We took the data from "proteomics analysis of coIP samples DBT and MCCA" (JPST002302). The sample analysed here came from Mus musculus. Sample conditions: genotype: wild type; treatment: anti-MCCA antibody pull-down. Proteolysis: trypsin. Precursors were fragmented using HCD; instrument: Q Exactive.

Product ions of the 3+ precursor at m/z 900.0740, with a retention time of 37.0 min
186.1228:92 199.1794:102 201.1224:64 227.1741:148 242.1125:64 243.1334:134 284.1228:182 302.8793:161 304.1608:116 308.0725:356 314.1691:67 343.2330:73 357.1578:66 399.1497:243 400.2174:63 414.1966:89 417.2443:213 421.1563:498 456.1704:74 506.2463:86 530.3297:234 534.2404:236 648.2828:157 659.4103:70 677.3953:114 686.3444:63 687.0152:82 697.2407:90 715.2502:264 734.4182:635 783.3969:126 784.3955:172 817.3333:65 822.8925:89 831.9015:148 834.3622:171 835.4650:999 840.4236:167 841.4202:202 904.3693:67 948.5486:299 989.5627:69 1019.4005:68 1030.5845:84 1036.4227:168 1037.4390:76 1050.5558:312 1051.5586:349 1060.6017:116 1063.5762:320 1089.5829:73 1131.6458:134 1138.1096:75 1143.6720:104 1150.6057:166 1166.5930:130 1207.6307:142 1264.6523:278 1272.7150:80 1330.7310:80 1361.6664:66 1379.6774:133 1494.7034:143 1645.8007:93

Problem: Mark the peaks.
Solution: 304.1608 y2, 417.2443 y3, 530.3297 y4, 677.3953 y5, 734.4182 y6, 835.4650 y7, 948.5486 y8, 1063.5762 y9, 1150.6057 y10, 1207.6307 y11, 1264.6523 y12, 1379.6774 y13, 1494.7034 y14, 831.9015 y16(2+), 308.0725 b2, 421.1563 b3, 534.2404 b4, 648.2828 b5, 834.3622 b6, 1036.4227 b8, 400.2174 y3-NH3, 1361.6664 y13-H2O, 822.8925 y16-H2O(2+), 357.1578 b3-CH4SO, 817.3333 b6-NH3, 904.3693 b7-NH3, 1019.4005 b8-NH3, 506.2463 a4, 199.1794 int(LL-CO), 227.1741 int(LL), 243.1334 int(IE), 284.1228 int(DPA), 399.1497 int(DPAD), 456.1704 int(PADDG)

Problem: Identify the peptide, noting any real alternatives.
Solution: M[Oxidation]C[Carbamidomethyl]LLNWSDPADDGGSDITGFIIER
Confidence in the match: high, 99%

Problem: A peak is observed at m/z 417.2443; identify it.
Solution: m/z: 417.2443 | Ion: y3 | Description: the last 3 residues (IER), charge 1+

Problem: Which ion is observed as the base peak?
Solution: m/z 835.4650 is due to y7, that is, the last 7 residues (TGFIIER), charge 1+.

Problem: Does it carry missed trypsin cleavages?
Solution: No missed cleavages.